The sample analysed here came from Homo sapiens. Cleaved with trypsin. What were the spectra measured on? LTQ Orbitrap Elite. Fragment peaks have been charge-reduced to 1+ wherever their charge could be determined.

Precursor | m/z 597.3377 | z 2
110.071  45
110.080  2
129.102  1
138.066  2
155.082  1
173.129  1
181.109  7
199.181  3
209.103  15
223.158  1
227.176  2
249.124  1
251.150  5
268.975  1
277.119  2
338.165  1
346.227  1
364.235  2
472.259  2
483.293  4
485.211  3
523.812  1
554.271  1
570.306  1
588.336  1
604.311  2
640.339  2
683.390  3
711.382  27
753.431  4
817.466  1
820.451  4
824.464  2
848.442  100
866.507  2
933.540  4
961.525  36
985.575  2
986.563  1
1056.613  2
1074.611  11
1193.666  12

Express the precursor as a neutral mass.
The value is 1192.661 Da, the product of (m/z − 1.00728) and 2.

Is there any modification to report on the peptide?
Negative.

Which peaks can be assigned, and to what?
b7 = 848.442, H immonium = 110.071, b8 = 961.525, b6 = 711.382, b2 = 209.103, precursor = 1193.666, b9 = 1074.611, a2 = 181.109, internal IH = 251.150, a7 = 820.451, y4 = 483.293, b4 = 485.211, internal II-CO = 199.181, a6 = 683.390, internal IIH = 364.235, y8 = 985.575, internal FE = 277.119, y9 = 1056.613, internal II = 227.176, b8-H2O++ = 472.259, b3-H2O = 338.165, internal FE-CO = 249.124, precursor-H2O++ = 588.336, internal IH-CO = 223.158

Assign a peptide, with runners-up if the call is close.
1. HAFEIIHLLT [secure]

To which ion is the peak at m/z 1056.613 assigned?
m/z 1056.613: y9, the last 9 residues (AFEIIHLLT), charge 1+.

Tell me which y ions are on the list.
y4, y8 and y9.

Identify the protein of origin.
Small ribosomal subunit protein uS7 (RPS5, P46782), residues 95 to 104.